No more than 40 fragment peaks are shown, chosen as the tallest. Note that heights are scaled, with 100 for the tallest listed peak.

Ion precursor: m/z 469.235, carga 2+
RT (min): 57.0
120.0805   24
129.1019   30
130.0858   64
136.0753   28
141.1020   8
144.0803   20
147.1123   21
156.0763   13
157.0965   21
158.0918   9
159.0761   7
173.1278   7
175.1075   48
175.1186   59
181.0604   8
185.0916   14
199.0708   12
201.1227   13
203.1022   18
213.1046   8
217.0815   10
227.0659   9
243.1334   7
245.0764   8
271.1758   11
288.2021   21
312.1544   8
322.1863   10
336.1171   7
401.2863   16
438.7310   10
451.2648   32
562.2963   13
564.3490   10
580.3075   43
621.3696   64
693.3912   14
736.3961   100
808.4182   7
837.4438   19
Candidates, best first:
  EDIEYIR (confident)
Mods: none
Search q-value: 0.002
Protein: Phosphatidylinositol 4,5-bisphosphate 3-kinase catalytic subunit gamma isoform (PIK3CG, P48736)
Residues: 1046-1052
Taxon: Homo sapiens
Order not fixed by the main ion series: none
Annotated peaks:
immonium Y	136.0753
y1-17	158.0918
y1	175.1186
a2	217.0815
b2-18	227.0659
b2	245.0764
y2-17	271.1758
y2	288.2021
y3	451.2648
y4-18	562.2963
y4	580.3075
y5	693.3912
y6	808.4182
Likely co-fragmented peptide: TTDGYLLR, 2+, precursor 469.75. Ions: b2 203.1022, y3 401.2863, y4 564.3490, y5 621.3696, y6 736.3961, y7 837.4438

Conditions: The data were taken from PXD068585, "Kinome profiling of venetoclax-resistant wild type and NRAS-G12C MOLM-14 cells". Sample: Homo sapiens. The sample: strain: MOLM-14; material: cells; genotype: NRAS G12C; extract: multiplexed kinase inhibitor bead enrichment. Enzyme: trypsin. Instrument: Q Exactive HF (fragmentation by HCD).